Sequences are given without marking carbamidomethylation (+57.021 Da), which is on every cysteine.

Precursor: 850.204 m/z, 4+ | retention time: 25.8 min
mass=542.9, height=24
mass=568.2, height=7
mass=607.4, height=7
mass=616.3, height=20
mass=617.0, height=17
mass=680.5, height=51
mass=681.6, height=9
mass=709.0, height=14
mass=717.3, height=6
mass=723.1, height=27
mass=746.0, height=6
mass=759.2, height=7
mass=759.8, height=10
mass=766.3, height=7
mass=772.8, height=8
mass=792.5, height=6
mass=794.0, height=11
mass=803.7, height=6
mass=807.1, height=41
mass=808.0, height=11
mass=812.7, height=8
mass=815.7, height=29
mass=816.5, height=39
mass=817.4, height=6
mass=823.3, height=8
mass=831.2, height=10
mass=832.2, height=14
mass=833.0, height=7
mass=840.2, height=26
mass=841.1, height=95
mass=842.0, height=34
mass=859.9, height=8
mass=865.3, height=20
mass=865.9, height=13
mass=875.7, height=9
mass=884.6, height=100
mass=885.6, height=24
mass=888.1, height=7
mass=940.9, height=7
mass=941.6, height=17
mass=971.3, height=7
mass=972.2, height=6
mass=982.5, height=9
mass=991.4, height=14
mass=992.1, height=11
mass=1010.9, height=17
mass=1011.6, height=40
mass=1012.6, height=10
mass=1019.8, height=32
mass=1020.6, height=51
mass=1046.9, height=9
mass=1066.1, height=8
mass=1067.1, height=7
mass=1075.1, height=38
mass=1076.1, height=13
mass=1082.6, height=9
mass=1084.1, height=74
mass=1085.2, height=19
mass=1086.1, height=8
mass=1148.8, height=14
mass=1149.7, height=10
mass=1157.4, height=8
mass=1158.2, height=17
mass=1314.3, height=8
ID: AVRFPTVAELFQGTISGNTIVNNDPNLKPER (90%)
Formula: C150H241N43O47 | Calculated monoisotopic mass: 3396.7790 Da | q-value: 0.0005 | Stretches of unproven order: A1-V7, A8-L10, N18-N22, N23-R31
Assignments: 1082.6 = y9, 812.7 = y14^2+, 841.1 = y15^2+, 884.6 = y16^2+, 940.9 = y17^2+, 991.4 = y18^2+, 1019.8 = y19^2+, 1084.1 = y20^2+, 1314.3 = y24^2+, 542.9 = b10^2+, 616.3 = b11^2+, 709.0 = b13^2+, 859.9 = b16^2+, 888.1 = b17^2+, 807.1 = b15-18^2+, 680.5 = b12^2+ or y19^3+

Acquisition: The protein sample was treated with trypsin for digestion. Mass spectrometer used: LTQ Orbitrap. Fragment m/z values are accurate only to about 0.5.